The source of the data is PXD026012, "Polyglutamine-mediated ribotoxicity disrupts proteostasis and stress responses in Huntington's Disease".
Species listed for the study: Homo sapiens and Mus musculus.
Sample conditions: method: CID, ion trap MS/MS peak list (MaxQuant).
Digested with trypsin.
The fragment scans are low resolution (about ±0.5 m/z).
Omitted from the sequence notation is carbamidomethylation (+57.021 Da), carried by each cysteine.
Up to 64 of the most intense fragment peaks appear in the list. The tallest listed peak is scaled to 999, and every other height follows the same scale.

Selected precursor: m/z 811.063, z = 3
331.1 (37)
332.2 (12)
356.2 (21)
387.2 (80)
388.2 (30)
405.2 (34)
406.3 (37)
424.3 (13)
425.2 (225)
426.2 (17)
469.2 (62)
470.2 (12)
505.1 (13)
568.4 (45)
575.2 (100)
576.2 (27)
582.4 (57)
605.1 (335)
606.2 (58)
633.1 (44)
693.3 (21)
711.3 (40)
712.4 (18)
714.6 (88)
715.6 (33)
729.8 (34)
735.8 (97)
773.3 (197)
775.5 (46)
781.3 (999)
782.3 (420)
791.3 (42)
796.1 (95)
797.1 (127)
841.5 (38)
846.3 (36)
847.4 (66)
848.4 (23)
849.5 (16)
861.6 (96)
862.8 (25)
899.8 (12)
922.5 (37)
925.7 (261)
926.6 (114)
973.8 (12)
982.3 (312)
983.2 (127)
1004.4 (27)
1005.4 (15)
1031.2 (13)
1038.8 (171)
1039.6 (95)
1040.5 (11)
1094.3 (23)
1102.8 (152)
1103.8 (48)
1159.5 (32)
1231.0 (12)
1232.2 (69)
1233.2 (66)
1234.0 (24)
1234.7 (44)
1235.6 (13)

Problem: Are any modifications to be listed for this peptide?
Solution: Yes, report carbamylation on the N-terminus.

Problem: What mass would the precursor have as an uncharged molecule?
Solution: Neutral mass: 2430.167 Da; formula: (m/z − 1.00728) × 3.

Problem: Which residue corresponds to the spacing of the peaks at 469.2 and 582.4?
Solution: With a residue mass of 113.1, leucine or isoleucine (L/I) matches the gap of 113.2.

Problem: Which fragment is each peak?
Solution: y3+ 405.2; y6+ 775.5; y7+ 922.5; y9++ 568.4; y10++ 633.1; y11++ 714.6; y12++ 796.1; y13++ 861.6; y14++ 925.7; y15++ 982.3; y16++ 1038.8; y17++ 1102.8; y18+++ 773.3; b3+ 356.2; b4+ 469.2; b5+ 582.4; b7+ 841.5; b8+ 1004.4; y3-H2O+ 387.2; b4+ isotope 470.2; b8+ isotope 1005.4

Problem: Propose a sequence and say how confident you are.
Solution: [+43.0058]-ALQLLQMYYEGRFPCLEEK
Probability: 85%

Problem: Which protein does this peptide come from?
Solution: RNA cytidine acetyltransferase (NAT10, Q9H0A0, Homo sapiens), residues 644 to 662.

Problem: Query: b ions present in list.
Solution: b3, b4, b5, b7 and b8.

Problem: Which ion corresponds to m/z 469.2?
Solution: What appears at m/z 469.2 is b4+, namely the first 4 residues (ALQL), charge 1+.